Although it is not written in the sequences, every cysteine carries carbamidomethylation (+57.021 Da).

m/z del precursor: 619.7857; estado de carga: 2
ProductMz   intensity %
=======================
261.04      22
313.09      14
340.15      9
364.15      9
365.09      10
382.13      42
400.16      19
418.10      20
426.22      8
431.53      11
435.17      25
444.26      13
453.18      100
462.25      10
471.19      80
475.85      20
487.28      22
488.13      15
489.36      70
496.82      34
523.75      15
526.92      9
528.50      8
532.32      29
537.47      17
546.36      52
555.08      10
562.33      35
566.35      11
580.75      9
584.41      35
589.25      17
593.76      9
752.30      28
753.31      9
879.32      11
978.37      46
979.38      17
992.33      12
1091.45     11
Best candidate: VSADQHNPELE
Reliability: probable, 90%
Chemical formula: C51H79N15O21
Share of listed intensity explained: 23%
From protein: Rho GDP-dissociation inhibitor (SPAC6F12.06, O14224)
Position in protein: 7-17
Organism: Schizosaccharomyces pombe
Measured neutral mass: 1237.557 Da
Residues the ladder does not order: V1-S2, A3-N7, P8-E9
Fragment annotation: y2 (261.04) | y4 (487.28) | y9^2 (526.92) | b10^2 (546.36) | b7 (752.30) | b7 13C (753.31) | b9 (978.37) | b9 13C (979.38) | b10 (1091.45)

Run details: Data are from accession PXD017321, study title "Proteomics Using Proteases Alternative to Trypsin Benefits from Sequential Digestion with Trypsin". Taxon: Schizosaccharomyces pombe OY26. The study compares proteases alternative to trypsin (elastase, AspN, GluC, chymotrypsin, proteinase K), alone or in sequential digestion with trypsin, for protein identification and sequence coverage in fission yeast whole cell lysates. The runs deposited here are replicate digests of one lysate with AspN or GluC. Experimental condition: strain: oy26; material: whole cell lysate; extract: in-gel digest with GluC. Cleavage enzyme: Glu-C. Instrument: LTQ Orbitrap Elite, CID. Fragment m/z values are accurate only to about 0.5.